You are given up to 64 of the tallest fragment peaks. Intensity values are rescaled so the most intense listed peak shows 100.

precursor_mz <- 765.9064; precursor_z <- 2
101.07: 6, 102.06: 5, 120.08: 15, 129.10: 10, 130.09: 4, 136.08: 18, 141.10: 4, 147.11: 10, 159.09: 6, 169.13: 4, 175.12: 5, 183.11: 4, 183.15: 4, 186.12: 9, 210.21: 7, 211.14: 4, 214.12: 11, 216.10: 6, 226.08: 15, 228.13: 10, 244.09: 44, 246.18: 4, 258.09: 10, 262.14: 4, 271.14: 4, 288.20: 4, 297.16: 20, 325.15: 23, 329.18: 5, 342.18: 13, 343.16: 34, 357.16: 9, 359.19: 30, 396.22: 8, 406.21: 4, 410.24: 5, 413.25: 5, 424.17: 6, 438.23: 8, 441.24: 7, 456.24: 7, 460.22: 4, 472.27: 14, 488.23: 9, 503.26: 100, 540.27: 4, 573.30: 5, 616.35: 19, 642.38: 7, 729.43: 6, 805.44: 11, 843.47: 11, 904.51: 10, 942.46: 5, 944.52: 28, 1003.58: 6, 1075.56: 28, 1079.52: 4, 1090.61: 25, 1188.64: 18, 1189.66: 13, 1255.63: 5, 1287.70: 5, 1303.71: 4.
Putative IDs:
1. ENVLMTNILPC[Carbamidomethyl]VK, probability 99%
PTMs: carbamidomethylation on C11 | Molecular formula: C66H115N17O20S2 | Share of listed intensity explained: 58% | Measured neutral mass: 1529.798 Da
Identified fragments:
ion	m/z
y(1)+	147.11
y(2)+	246.18
y(3)+	406.21
y(4)+	503.26
y(5)+	616.35
y(6)+	729.43
y(7)+	843.47
y(8)+	944.52
y(9)+	1075.56
y(10)+	1188.64
b(2)+	244.09
b(3)+	343.16
b(4)+	456.24
y(1)-H2O+	129.10
y(1)-NH3+	130.09
b(2)-H2O+	226.08
b(3)-H2O+	325.15
b(4)-H2O+	438.23
a(1)+	102.06
a(2)+	216.10
internal LP-CO	183.15
internal NV-CO	186.12
internal LP	211.14
internal NV	214.12
internal PC[Carbamidomethyl]	258.09
internal TNI	329.18
internal PC[Carbamidomethyl]V	357.16
internal LMTN	460.22
Probable co-eluting peptide: AGVNVSVVYGILPDK (2+, m/z 765.93): b(3)+ 228.13, y(2)+ 262.14, b(4)+ 342.18, y(3)+ 359.19, b(5)+ 441.24, y(4)+ 472.27, y(6)+ 642.38, y(7)+ 805.44, y(8)+ 904.51, y(9)+ 1003.58, y(10)+ 1090.61, y(12)+ 1303.71

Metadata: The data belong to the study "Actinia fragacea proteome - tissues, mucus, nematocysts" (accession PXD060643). This sample is of Actinia fragacea origin. The sample: material: nematocysts; extract: SDT buffer protein extract, trypsin digest. Protein digestion was performed with trypsin. What were the spectra measured on? Q Exactive HF.